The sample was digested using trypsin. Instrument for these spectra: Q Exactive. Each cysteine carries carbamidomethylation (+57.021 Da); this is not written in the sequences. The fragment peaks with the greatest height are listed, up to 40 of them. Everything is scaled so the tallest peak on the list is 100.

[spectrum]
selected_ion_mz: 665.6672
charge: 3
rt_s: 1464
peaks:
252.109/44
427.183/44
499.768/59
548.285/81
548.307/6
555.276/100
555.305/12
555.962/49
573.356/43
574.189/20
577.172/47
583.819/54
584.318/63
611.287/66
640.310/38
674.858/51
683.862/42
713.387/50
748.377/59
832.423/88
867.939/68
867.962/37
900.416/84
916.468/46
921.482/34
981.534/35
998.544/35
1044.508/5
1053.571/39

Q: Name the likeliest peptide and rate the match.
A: YPAPAEEAAPPAAADLRER
Estimated confidence: 0.99

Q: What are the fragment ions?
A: 573.356 (y4), 998.544 (y9), 499.768 (y9²⁺), 548.307 (y10²⁺ +P), 583.819 (y11²⁺ +A), 683.862 (y13²⁺ +EA), 748.377 (y14²⁺ +E), 832.423 (y16²⁺ +PA), 867.939 (y17²⁺ +A), 916.468 (y18²⁺ +P), 900.416 (b9), 674.858 (y13-H2O²⁺), 611.287 (b6-H2O), 427.183 (internal-PAEE), 584.318 (y11²⁺ iso1)

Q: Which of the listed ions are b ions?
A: b9.

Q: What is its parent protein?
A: Flagellar associated protein (CHLRE_14g614850v5, A0A2K3CXH6), residues 1282 to 1300.

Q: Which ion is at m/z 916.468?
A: The annotation at m/z 916.468 is y18²⁺, which stands for the last 18 residues (PAPAEEAAPPAAADLRER), charge 2+.